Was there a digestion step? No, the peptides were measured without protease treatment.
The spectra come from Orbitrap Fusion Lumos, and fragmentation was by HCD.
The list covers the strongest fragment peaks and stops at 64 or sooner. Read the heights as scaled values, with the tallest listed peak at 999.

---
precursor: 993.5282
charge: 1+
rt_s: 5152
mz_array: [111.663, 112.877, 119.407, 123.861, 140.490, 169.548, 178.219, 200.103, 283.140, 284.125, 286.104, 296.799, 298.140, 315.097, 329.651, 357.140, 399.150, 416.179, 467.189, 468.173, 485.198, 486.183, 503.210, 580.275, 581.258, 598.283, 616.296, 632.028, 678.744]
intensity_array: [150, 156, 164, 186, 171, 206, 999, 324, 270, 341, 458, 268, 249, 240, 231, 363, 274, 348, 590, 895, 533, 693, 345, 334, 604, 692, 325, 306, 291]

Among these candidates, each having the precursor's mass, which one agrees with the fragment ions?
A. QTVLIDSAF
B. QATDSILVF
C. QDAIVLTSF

B.

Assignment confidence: 99%
Matched peaks: 200.10 (b2), 416.18 (b4), 503.21 (b5), 616.30 (b6), 399.15 (b4-NH3), 485.20 (b5-H2O), 486.18 (b5-NH3), 598.28 (b6-H2O)